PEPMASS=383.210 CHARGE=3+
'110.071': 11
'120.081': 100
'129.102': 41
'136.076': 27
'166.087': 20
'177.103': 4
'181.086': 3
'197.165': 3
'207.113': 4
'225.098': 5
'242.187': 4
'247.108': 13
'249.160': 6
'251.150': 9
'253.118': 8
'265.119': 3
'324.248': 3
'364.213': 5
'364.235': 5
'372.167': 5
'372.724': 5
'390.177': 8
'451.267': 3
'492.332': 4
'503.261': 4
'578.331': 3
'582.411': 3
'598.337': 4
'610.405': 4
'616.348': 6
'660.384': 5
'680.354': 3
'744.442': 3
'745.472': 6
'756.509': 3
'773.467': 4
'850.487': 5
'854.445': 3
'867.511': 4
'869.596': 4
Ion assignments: y1 (166.087), y2 (253.118), Imm-F (120.081)
Candidate: KSFKLSGFSF
Probability correct: 60%
Neutral mass: 1146.608 Da
Likely also present: EYLKLLHSF (3+, m/z 383.88): y3 (390.177), y4 (503.261), y5 (616.348), y6 (744.442)

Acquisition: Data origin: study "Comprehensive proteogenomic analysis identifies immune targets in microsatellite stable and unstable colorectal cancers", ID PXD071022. Sample from Homo sapiens. Sample details: material: primary tumor tissue (colon); clinical group: colorectal adenocarcinoma; extract: HLA class I peptides (W6/32 immunoprecipitation). Enzyme: none (no digestion step). Instrument = Orbitrap Ascend.